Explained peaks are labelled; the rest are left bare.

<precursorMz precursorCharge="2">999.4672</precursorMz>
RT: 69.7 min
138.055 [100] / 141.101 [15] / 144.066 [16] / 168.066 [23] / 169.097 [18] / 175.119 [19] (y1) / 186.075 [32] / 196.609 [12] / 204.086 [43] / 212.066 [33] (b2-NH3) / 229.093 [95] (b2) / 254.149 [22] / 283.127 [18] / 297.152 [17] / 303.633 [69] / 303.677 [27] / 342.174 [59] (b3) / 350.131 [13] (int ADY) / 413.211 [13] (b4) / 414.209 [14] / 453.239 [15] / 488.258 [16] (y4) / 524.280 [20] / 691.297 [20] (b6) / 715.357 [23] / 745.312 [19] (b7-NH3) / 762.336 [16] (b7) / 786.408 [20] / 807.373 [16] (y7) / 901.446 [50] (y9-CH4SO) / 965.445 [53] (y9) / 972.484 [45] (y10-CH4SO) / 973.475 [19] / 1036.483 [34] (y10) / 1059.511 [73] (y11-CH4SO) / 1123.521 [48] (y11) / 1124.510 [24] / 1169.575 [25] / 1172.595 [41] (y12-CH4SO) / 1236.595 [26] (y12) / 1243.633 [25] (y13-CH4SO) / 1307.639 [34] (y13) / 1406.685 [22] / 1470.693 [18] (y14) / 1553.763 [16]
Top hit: NNIADYALSAGTTAM(+15.99)NAQR [very strong]
Molecular formula: C81H132N26O31S
Precursor error: -3.7 ppm
Protein match: Midasin (MDN1, Q9NU22)
Protein positions: 1720-1738
Organism: Homo sapiens
Residues the ladder does not order: G11-T12, T13-M15, N16-Q18

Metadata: Species listed for the study: Caenorhabditis elegans and Homo sapiens. enzyme=trypsin. Tandem mass spectra were obtained on Q Exactive HF by means of HCD fragmentation.